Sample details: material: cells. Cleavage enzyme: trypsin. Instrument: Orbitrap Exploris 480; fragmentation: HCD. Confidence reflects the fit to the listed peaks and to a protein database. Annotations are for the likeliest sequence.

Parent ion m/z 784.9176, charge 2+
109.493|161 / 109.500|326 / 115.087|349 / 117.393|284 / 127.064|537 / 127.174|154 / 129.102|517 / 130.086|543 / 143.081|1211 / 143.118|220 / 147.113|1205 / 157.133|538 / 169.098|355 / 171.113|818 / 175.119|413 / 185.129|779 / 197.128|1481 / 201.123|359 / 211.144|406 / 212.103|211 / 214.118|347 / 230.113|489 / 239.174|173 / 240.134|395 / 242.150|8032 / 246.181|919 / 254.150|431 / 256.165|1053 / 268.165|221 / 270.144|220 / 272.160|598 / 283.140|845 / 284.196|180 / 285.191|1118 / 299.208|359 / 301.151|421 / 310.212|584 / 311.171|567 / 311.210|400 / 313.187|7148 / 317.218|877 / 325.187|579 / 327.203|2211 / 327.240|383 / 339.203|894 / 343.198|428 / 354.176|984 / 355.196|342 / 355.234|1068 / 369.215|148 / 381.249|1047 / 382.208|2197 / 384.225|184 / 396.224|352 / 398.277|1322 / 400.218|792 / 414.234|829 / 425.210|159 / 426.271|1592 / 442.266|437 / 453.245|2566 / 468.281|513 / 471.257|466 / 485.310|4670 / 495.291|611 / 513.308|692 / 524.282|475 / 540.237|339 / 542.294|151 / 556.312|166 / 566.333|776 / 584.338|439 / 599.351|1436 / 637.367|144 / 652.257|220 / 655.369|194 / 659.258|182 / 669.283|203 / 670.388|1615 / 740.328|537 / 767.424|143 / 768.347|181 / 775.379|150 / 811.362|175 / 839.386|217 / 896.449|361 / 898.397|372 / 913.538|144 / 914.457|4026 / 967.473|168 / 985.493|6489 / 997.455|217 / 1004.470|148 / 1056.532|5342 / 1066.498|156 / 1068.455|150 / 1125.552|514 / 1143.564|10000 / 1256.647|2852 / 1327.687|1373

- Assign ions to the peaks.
  147.113 is y1 +K; 246.181 is y2 +V; 317.218 is y3 +A; 485.310 is y5 +PA; 599.351 is y6 +N; 670.388 is y7 +A; 914.457 is y9 +ED; 985.493 is y10 +A; 1056.532 is y11 +A; 1143.564 is y12 +S; 1256.647 is y13 +L; 1327.687 is y14 +A; 143.081 is b2 +AA; 242.150 is b3 +V; 313.187 is b4 +A; 426.271 is b5 +L; 513.308 is b6 +S; 584.338 is b7 +A; 129.102 is y1-H2O; 130.086 is y1-NH3; 299.208 is y3-H2O; 468.281 is y5-NH3; 896.449 is y9-H2O; 1125.552 is y12-H2O; 495.291 is b6-H2O; 566.333 is b7-H2O; 637.367 is b8-H2O; 115.087 is a2; 285.191 is a4; 398.277 is a5; 143.118 is internal AV-CO; 157.133 is internal AL-CO; 169.098 is internal PA; 171.113 is internal AV; 185.129 is internal AL; 201.123 is internal LS; 212.103 is internal NP; 230.113 is internal SAA; 240.134 is internal PAA; 254.150 is internal ALS-H2O; 272.160 is internal ALS; 283.140 is internal ANP; 284.196 is internal VAL; 339.203 is internal PAAV; 343.198 is internal ALSA; 354.176 is internal ANPA; 355.234 is internal AVAL

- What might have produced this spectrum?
  AAVALSAAEDANPAAVK - 0.99

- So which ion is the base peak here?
  m/z 1143.564 is assigned as y12, that is, the last 12 residues (SAAEDANPAAVK), charge 1+.

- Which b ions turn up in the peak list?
  b2, b3, b4, b5, b6 and b7.